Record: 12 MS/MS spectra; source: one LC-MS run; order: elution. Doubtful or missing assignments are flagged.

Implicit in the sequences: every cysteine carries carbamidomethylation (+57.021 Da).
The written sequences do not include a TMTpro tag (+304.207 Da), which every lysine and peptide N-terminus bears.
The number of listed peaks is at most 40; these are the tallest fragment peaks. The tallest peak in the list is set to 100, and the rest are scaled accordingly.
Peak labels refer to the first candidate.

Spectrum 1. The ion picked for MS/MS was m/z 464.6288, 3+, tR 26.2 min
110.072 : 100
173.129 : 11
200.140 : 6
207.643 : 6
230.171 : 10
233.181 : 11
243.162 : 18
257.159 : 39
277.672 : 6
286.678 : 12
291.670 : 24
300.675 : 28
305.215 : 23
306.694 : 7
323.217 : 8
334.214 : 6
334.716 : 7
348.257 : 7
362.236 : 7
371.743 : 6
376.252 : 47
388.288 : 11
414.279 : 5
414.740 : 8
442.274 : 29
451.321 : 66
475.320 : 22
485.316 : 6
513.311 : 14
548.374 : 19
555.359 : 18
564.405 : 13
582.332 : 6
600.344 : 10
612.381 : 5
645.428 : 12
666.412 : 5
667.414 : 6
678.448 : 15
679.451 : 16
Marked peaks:
110.072,immonium H
451.321,y1
376.252,b1
257.159,b2^2
300.675,b3^2
291.670,b3-H2O^2
305.215,tag ion
679.451,y3+i
678.448,y3
513.311,b2
564.405,y2
600.344,b3
348.257,a1
582.332,b3-H2O
485.316,a2
Match: AHSINLK selected as M+1 (98%)
Explained intensity: 61% | From protein: Guanine nucleotide exchange factor VAV3 (VAV3, Q9UKW4) | Order taken from the database: none

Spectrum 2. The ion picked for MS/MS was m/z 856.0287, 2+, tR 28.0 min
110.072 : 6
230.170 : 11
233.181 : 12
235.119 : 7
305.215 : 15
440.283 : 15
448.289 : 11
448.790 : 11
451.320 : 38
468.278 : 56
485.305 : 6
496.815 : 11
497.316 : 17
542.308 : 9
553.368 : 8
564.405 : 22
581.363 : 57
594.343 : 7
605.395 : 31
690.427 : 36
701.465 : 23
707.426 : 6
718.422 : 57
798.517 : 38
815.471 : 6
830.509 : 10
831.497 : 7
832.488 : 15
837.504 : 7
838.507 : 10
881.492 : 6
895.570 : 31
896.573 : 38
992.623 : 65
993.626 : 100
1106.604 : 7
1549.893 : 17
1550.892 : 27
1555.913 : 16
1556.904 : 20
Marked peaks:
993.626,y6+i
992.623,y6
718.422,b3
581.363,b2
468.278,b1
798.517,y4
896.573,y5+i
451.320,y1
690.427,a3
895.570,y5
701.465,y3
564.405,y2
497.316,y6^2+i
440.283,a1
305.215,tag ion
448.790,y5^2+i
496.815,y6^2
448.289,y5^2
542.308,PPPHL internal
553.368,a2
235.119,HP internal
110.072,immonium H
815.471,b4
Match: YLHPPPHLK selected as M+1 (99%)
Explained intensity: 76% | Order taken from the database: none

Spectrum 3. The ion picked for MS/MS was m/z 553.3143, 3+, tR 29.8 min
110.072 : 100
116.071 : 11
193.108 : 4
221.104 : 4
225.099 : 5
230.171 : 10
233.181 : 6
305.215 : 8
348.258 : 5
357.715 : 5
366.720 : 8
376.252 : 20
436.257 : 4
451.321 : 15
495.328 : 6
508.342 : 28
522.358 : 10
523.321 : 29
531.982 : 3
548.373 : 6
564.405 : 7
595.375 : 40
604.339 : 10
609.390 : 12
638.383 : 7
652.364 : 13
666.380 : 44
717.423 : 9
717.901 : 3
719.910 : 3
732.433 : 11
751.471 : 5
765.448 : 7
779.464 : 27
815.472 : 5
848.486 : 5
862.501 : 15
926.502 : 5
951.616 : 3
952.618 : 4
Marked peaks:
110.072,immonium H
666.380,b3
595.375,y3
523.321,b2
508.342,y2
779.464,b4
376.252,b1
862.501,b5-CH4SO
451.321,y1
732.433,y4
305.215,tag ion
366.720,y4^2
638.383,a3
495.328,a2
926.502,b5
348.258,a1
357.715,y4-H2O^2
815.472,y5-CH4SO
225.099,HS internal
751.471,a4
531.982,parent-CH4SO^3
Match: AFE(+14.02)LM(+15.99)HSGK (90%)
Explained intensity: 75% | From protein: Alcohol dehydrogenase class-3 (ADH5, P11766) | Order taken from the database: none

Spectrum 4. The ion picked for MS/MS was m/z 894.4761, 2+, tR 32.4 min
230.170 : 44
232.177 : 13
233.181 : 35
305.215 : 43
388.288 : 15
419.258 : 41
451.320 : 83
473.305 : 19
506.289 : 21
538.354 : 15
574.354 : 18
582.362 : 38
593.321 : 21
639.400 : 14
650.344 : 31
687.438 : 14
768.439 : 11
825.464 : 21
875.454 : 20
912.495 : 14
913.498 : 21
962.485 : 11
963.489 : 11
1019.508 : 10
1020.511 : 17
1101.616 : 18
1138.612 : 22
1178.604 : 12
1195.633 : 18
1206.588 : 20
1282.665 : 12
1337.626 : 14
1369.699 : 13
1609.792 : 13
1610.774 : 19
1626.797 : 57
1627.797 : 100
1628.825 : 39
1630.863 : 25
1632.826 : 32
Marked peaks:
451.320,y1
305.215,tag ion
419.258,b1
582.362,y2
650.344,b4
825.464,y4
593.321,b3
913.498,y5+i
506.289,b2
875.454,b6
1020.511,b8+i
912.495,y5
768.439,y3
963.489,b7+i
962.485,b7
1019.508,b8
Match: NSSGPQSGWMK selected as M+1 (99%)
Explained intensity: 41% | From protein: Protein SCAF11 (SCAF11, Q99590) | Order taken from the database: P5-Q6

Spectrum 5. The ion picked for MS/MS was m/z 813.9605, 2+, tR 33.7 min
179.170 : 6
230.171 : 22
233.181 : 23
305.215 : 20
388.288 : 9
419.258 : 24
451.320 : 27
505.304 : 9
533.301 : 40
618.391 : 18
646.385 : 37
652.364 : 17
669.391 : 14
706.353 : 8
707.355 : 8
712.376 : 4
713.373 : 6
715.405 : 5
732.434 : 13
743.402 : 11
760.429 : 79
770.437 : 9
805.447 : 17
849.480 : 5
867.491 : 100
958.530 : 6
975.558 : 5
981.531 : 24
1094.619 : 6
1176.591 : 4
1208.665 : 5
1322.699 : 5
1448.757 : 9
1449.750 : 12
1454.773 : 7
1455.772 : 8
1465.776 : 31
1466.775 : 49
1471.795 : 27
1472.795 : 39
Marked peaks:
867.491,y4
760.429,b4
533.301,b2
646.385,b3
451.320,y1
419.258,b1
981.531,y5
305.215,tag ion
618.391,a3
652.364,y2-NH3
805.447,parent-NH3^2
669.391,y2
732.434,a4
743.402,b4-NH3
505.304,a2
770.437,y3
958.530,b6
1094.619,y6
1208.665,y7
849.480,y4-H2O
1176.591,b7
Match: NNLNPTW(+31.99)K (90%)
Explained intensity: 63% | From protein: Copine-1 (CPNE1, Q99829) | Order taken from the database: none

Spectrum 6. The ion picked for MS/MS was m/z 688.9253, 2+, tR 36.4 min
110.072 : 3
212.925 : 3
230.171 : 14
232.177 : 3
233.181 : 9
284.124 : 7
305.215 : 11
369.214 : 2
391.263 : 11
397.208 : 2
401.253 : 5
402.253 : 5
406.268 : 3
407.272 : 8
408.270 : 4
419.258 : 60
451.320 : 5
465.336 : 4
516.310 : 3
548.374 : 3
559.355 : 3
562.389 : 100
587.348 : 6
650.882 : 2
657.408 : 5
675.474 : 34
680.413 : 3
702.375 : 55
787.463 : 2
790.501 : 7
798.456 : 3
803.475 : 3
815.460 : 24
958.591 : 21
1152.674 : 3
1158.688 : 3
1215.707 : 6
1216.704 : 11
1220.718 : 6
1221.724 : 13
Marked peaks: nothing assigned
Match: unassigned

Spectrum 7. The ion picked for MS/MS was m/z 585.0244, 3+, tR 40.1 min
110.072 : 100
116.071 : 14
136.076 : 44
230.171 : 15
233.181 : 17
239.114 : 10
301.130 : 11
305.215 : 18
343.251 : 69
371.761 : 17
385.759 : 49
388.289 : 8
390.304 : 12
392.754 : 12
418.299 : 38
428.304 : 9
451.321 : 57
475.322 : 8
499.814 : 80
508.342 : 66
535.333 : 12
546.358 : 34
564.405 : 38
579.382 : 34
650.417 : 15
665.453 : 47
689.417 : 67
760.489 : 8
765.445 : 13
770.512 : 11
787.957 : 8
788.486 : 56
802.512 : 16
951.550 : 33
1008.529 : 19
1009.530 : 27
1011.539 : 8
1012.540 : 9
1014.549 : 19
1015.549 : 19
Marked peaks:
110.072,immonium H
689.417,b4
451.321,y1
788.486,b5
665.453,y3
136.076,immonium Y
418.299,b1
564.405,y2
546.358,b3
951.550,b6
305.215,tag ion
802.512,y4
392.754,y4-H2O^2
390.304,a1
301.130,YH internal
239.114,HT internal
475.322,b2
760.489,a5
Match: LGAE(+14.02)VYHTLK (90%)
Explained intensity: 53% | From protein: Gamma-enolase (ENO2, P09104) | Order taken from the database: none

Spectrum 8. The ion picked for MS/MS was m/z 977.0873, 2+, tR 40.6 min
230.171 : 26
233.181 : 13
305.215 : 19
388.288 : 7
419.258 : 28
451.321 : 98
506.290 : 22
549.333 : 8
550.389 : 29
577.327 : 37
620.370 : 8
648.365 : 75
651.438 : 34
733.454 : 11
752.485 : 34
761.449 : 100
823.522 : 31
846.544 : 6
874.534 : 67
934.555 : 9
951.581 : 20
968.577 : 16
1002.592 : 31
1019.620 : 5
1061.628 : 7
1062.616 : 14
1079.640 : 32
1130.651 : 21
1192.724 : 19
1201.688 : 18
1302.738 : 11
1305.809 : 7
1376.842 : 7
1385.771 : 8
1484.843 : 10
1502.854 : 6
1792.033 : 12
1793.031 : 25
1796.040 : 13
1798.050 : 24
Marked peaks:
761.449,b5
451.321,y1
648.365,b4
874.534,b6
577.327,b3
752.485,y4
651.438,y3
1079.640,y7
823.522,y5
1002.592,b7
550.389,y2
419.258,b1
506.290,b2
1130.651,b8
951.581,y6
1192.724,y8
305.215,tag ion
1201.688,b9
968.577,parent-NH3^2
1062.616,y7-NH3
733.454,a5
1302.738,b10
1484.843,b12-H2O
934.555,y6-NH3
549.333,a3
620.370,a4
1385.771,b11-H2O
1305.809,y9
1376.842,y10
1061.628,y7-H2O
846.544,a6
1502.854,b12
Match: NSAALIQQATTVK (99%)
Explained intensity: 87% | From protein: Large ribosomal subunit protein uL6 (RPL9, P32969) | Order taken from the database: none

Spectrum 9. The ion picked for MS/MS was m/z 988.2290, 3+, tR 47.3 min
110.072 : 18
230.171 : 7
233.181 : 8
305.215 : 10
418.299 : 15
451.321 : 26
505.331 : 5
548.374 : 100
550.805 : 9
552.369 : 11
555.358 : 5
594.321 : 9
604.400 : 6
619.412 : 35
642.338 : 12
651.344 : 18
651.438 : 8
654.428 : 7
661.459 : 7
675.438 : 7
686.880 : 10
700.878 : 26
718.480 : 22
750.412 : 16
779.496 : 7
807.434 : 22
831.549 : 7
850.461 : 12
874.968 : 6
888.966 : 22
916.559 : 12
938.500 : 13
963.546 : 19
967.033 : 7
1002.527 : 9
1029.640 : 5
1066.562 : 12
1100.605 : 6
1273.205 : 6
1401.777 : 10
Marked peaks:
548.374,y2
619.412,y3
700.878,b11^2
451.321,y1
888.966,b14^2
718.480,y4
807.434,b13^2
963.546,b7
651.344,b10^2
110.072,immonium H
750.412,b12^2
938.500,b15^2
850.461,b6
642.338,b10-H2O^2
1066.562,b17^2
305.215,tag ion
594.321,b9^2
1002.527,b16^2
550.805,b8^2
1100.605,b8
Match: ASTASQLHSNVVNYVQQIVAPK (99%)
Explained intensity: 73% | From protein: Aminopeptidase B (RNPEP, Q9H4A4) | Order taken from the database: A1-Q6

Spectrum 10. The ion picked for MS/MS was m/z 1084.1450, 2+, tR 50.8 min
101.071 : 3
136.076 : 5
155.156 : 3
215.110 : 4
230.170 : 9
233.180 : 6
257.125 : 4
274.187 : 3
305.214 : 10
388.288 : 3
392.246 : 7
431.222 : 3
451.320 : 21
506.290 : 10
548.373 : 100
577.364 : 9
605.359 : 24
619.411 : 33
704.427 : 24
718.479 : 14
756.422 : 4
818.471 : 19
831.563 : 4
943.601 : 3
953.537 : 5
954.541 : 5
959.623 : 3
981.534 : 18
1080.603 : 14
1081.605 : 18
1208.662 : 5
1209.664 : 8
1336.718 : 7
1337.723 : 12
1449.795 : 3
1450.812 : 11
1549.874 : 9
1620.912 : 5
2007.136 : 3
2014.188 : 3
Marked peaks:
548.373,y2
619.411,y3
605.359,b3
704.427,b4
451.320,y1
818.471,b5
1081.605,b7+i
981.534,b6
718.479,y4
1080.603,b7
506.290,b2
305.214,tag ion
577.364,a3
392.246,b1
1336.718,b9
1208.662,b8
954.541,a6+i
136.076,immonium Y
953.537,a6
831.563,y5
257.125,QQ internal
959.623,y6
1449.795,b10
101.071,immonium Q
Match: SNVVNYVQQIVAPK (99%)
Explained intensity: 81% | From protein: Aminopeptidase B (RNPEP, Q9H4A4) | Order taken from the database: none

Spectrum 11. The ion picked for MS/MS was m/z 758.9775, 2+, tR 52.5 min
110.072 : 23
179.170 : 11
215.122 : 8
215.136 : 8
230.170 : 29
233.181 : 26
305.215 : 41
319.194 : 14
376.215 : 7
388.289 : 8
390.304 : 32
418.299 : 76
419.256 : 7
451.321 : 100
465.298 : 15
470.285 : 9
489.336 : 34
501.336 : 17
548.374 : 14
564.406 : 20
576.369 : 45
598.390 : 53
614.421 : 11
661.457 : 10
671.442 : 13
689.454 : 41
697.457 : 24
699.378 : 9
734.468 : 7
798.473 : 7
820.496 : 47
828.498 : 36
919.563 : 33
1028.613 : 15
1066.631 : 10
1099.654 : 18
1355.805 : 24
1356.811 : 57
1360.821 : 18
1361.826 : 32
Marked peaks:
451.321,y1
418.299,b1
598.390,y2
820.496,b5
576.369,b3
305.215,tag ion
689.454,b4
828.498,y4
489.336,b2
919.563,b6
390.304,a1
697.457,y3
1099.654,y7
1028.613,y6
548.374,a3
671.442,b4-H2O
1066.631,b7
661.457,a4
Match: IASIMVFK (99%)
Explained intensity: 64% | From protein: Serine/threonine-protein phosphatase 6 catalytic subunit (PPP6C, O00743) | Order taken from the database: none

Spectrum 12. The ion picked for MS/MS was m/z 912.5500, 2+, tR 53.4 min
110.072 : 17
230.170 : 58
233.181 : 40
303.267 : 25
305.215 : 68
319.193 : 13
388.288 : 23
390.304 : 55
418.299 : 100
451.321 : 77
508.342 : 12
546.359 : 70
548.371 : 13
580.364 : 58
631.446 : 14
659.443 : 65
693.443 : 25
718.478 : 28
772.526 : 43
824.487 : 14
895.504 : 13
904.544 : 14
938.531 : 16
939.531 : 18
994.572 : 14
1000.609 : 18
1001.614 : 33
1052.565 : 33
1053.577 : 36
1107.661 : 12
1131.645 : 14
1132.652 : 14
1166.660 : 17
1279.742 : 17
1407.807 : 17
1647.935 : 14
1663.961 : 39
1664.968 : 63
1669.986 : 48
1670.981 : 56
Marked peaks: nothing assigned
Match: unassigned

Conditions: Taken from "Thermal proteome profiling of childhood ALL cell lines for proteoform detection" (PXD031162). The sample material stems from Homo sapiens. For digestion, trypsin was used. Fragmentation by HCD; spectra measured on Q Exactive HF.